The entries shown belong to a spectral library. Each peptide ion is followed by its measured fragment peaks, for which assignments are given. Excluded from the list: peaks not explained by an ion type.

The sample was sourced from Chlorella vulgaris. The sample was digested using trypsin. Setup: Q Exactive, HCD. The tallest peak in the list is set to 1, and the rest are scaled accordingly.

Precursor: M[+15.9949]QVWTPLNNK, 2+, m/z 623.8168
101.07 (0.26) imm(Q)
129.10 (0.31) y(1)-H2O
130.09 (0.09) y(1)-NH3
147.11 (0.14) y(1)
159.09 (0.08) imm(W)
183.15 (0.08) internal-PL-CO
211.14 (0.07) internal-PL
212.10 (0.21) b(2)-CH4SO
244.13 (0.07) y(2)-NH3
259.07 (0.22) b(2)-NH3
261.16 (0.15) y(2)
276.10 (0.66) b(2)
311.17 (0.26) b(3)-CH4SO
325.19 (0.13) internal-PLN
347.17 (0.06) a(3)
358.17 (0.11) y(3)-NH3
439.23 (0.09) internal-PLNN
488.28 (0.06) y(4)
568.31 (0.21) y(5)-NH3
585.34 (1.00) y(5)
669.36 (0.06) y(6)-NH3
686.38 (0.31) y(6)
854.45 (0.06) y(7)-H2O
855.45 (0.06) y(7)-H2O iso1
872.46 (0.31) y(7)
971.53 (0.16) y(8)
ID confidence: secure, 99%

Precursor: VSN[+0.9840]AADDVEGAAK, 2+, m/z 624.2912
129.10 (0.10) y(1)-H2O
130.09 (0.06) y(1)-NH3
143.08 (0.04) internal-AA
147.11 (0.12) y(1)
159.08 (0.67) internal-N[+0.9840]A-CO
159.11 (0.53) a(2)
185.06 (0.03) internal-SN[+0.9840]-H2O
187.07 (0.35) internal-N[+0.9840]A
187.11 (0.36) b(2)
203.07 (0.29) internal-SN[+0.9840]
218.15 (0.18) y(2)
256.09 (0.10) internal-SN[+0.9840]A-H2O
258.11 (0.10) internal-N[+0.9840]AA
274.10 (0.25) internal-SN[+0.9840]A
284.12 (0.04) b(3)-H2O
289.19 (0.07) y(3)
302.10 (0.09) internal-ADD
330.13 (0.04) internal-DDV
345.14 (0.04) internal-SN[+0.9840]AA
345.18 (0.06) y(7) 2+
346.21 (0.40) y(4)
373.18 (0.06) b(4)
401.17 (0.04) internal-ADDV
457.24 (0.06) y(5)-H2O
475.25 (0.29) y(5)
531.24 (0.04) y(11) 2+
574.32 (0.23) y(6)
574.76 (0.12) y(12) 2+
689.35 (0.31) y(7)
804.37 (0.59) y(8)
875.41 (1.00) y(9)
946.45 (0.28) y(10)
1044.45 (0.03) y(11)-NH3
1061.47 (0.43) y(11)
1130.49 (0.07) y(12)-H2O
1148.51 (0.35) y(12)
ID confidence: secure, 99%